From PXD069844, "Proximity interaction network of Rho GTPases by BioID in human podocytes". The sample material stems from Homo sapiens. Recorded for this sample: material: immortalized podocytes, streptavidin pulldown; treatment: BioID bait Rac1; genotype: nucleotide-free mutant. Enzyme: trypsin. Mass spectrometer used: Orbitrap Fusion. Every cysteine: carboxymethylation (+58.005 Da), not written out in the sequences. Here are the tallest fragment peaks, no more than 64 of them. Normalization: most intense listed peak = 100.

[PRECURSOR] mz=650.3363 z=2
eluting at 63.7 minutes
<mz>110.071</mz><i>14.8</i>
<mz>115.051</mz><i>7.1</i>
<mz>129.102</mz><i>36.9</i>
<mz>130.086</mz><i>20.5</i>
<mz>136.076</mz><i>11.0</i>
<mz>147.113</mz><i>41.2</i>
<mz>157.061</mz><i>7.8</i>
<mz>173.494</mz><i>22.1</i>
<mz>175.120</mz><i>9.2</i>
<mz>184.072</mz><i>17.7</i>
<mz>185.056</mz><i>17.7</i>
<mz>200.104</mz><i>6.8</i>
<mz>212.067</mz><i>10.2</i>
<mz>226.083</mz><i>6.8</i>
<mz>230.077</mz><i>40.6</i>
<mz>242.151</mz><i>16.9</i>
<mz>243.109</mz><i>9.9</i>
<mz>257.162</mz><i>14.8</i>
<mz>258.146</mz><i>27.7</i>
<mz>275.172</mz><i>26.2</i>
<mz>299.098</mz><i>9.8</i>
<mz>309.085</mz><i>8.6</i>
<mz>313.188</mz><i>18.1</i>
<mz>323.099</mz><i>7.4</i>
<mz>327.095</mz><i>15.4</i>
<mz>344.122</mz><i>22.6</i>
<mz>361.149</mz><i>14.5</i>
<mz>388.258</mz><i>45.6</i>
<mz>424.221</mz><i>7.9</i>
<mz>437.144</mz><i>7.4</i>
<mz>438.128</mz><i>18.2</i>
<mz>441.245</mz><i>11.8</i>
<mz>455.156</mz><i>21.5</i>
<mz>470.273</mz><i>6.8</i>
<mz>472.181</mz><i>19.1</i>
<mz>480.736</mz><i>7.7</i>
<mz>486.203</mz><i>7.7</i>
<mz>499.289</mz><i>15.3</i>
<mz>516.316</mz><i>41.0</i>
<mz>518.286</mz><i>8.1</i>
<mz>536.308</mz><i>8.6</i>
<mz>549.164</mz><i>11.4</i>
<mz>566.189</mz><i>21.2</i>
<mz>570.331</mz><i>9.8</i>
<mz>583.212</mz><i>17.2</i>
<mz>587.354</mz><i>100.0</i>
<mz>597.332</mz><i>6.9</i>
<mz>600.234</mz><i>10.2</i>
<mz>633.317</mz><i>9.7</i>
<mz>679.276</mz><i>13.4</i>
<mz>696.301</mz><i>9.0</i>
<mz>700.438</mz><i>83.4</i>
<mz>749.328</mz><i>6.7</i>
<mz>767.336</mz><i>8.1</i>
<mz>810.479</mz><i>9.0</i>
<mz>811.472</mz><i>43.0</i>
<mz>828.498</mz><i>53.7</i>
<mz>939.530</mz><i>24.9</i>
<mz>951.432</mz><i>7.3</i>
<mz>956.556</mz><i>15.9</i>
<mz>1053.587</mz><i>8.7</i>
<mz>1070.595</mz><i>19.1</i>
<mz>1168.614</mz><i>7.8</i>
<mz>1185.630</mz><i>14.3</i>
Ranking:
#1 NN[+0.9840]NQQLAQLQK [fairly confident]
#2 N[+0.9840]NNQQLAQLQK [doubtful]
The peaks do not settle the modification site.
Share of listed intensity explained: 73%; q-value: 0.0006; Protein: Nck-associated protein 1 (NCKAP1, Q9Y2A7); Species: Homo sapiens; Precursor neutral mass: 1298.658 Da; Residues whose order the peaks leave open: none
Explained peaks for the leading candidate: 129.102 -> y1-18, 130.086 -> y1-17, 147.113 -> y1, 200.104 -> internal-AQ, 212.067 -> b2-18, 230.077 -> b2, 242.151 -> internal-QL, 243.109 -> internal-NQ, 257.162 -> y2-18, 258.146 -> y2-17, 275.172 -> y2, 313.188 -> internal-QLA, 327.095 -> b3-17, 344.122 -> b3, 388.258 -> y3, 441.245 -> internal-QQLA, 455.156 -> b4-17, 470.273 -> y8-17^2, 472.181 -> b4, 499.289 -> y4-17, 516.316 -> y4, 570.331 -> y5-17, 583.212 -> b5-17, 587.354 -> y5, 600.234 -> b5, 696.301 -> b6-17, 700.438 -> y6, 767.336 -> b7-17, 811.472 -> y7-17, 828.498 -> y7, 939.530 -> y8-17, 956.556 -> y8, 1070.595 -> y9, 1185.630 -> y10